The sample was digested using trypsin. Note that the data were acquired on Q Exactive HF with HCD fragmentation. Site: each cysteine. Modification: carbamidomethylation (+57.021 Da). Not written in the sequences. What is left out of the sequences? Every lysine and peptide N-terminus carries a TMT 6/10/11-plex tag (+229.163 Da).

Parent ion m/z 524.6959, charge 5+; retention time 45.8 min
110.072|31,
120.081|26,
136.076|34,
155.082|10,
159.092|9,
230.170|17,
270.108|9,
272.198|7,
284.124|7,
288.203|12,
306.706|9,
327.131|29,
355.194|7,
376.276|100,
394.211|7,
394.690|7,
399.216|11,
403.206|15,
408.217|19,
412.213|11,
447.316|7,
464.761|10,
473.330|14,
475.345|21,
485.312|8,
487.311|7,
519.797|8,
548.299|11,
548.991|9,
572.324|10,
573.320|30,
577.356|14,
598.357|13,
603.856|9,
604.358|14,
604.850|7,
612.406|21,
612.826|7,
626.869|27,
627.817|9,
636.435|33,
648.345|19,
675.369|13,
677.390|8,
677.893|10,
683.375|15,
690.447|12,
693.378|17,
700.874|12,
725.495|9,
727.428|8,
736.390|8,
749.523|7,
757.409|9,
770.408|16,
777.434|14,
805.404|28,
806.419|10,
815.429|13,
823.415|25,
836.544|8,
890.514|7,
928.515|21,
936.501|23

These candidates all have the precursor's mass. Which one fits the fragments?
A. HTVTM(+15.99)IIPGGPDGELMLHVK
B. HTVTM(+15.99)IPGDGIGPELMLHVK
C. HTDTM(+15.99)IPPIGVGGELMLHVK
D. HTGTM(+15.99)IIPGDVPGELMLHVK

The answer is HTVTM(+15.99)IPGDGIGPELMLHVK, option B. b and y ion matches: 11 for A, 13 for B, 6 for C and 7 for D.

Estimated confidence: 0.99
Peak annotations: 110.072 [H immonium] | 230.170 [whole tag] | 270.108 [int. PGD] | 284.124 [int. GPE] | 306.706 [y3++] | 327.131 [int. PGDG] | 376.276 [y1+] | 399.216 [b5-H2O++] | 408.217 [b5++] | 464.761 [b6++] | 475.345 [y2+] | 485.312 [y6++] | 598.357 [y8++] | 612.406 [y3+] | 626.869 [y9++] | 627.817 [b10++] | 725.495 [y4+] | 815.429 [b5+] | 928.515 [b6+]